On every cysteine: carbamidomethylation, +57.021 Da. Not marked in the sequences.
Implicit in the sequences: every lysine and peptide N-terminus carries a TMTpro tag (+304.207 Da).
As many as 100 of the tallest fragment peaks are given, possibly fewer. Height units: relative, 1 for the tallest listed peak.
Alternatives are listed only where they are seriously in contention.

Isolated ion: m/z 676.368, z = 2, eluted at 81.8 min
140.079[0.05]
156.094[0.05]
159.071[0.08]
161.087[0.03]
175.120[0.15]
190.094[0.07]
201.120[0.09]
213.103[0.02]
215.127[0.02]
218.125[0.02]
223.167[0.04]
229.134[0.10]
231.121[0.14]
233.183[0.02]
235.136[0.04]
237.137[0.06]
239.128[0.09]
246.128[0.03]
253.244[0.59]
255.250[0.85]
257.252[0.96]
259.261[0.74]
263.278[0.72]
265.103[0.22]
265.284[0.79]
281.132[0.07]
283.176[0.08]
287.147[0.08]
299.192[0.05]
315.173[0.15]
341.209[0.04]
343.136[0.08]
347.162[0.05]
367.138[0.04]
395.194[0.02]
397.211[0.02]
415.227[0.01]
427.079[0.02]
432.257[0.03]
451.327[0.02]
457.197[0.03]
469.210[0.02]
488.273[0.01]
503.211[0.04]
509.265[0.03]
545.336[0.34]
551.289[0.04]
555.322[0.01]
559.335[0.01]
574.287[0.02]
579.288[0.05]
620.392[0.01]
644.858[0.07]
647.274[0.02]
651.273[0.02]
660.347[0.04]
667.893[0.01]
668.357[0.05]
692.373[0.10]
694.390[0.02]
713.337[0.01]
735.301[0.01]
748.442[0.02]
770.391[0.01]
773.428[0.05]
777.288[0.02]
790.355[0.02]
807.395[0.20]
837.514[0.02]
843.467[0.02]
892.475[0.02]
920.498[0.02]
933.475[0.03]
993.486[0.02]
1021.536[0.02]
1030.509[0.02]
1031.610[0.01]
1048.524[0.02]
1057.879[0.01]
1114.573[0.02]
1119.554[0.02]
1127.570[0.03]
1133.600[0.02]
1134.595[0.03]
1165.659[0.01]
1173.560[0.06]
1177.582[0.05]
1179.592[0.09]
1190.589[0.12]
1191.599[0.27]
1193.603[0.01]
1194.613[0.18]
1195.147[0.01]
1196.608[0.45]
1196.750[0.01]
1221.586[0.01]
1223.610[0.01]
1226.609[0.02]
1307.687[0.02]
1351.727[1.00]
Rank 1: NCIDITGVR (prob. 0.90)
Explained intensity: 19%
Bonds covered: 7 of 8
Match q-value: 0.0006
Species: Cricetulus griseus
Order not fixed by the main ion series: G7-V8
Peak identities:
175.120  y1
415.227  y4-NH3
432.257  y4
545.336  y5
551.289  a2
579.288  b2
692.373  b3
807.395  b4
920.498  b5
933.475  y8
1021.536  b6
1351.727  parent

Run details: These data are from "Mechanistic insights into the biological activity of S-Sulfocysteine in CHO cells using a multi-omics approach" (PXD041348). The sample was taken from Cricetulus griseus. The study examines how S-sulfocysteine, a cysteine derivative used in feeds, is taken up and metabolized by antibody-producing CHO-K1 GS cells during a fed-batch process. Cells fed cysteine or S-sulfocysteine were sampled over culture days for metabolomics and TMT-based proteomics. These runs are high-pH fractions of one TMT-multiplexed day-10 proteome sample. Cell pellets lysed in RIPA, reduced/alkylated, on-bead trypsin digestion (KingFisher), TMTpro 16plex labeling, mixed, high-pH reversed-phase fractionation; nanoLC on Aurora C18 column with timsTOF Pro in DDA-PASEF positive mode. The sample: run type: fraction series; strain: CHO-K1 GS; material: cells; extract: tryptic peptides, high pH reversed-phase fraction; fraction: fraction 2. Enzyme used for proteolysis: trypsin. The instrument was timsTOF Pro.